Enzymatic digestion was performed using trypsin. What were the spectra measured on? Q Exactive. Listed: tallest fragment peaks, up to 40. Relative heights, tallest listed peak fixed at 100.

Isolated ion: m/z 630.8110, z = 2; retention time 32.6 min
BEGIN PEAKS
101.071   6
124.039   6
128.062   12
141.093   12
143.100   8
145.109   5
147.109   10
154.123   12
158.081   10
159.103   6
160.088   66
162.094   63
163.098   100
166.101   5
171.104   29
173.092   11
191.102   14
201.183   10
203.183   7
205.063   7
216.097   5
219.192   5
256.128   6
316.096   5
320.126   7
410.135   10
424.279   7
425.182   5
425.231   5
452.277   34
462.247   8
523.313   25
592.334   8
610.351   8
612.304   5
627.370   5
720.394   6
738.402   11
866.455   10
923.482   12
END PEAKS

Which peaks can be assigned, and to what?
| m/z | ion |
|---|---|
| 191.102 | y2 |
| 452.277 | b1 |
| 523.313 | b2 |
| 610.351 | b3 |
| 738.402 | b4 |
| 866.455 | b5 |
| 923.482 | b6 |
| 173.092 | y2-H2O |
| 320.126 | y3-H2O |
| 592.334 | b3-H2O |
| 720.394 | b4-H2O |
| 424.279 | a1 |
| 101.071 | Q immonium |

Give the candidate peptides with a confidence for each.
(itraq8)-FASQQGM(ox)TA
Estimated probability: 99%

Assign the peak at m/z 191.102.
For m/z 191.102, the assignment is y2: the last 2 residues (TA), charge 1+.

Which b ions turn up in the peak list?
b1, b2, b3, b4, b5 and b6.

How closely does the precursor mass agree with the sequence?
The expected m/z is 630.8134, making the error -3.8 ppm.

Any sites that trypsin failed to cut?
None present.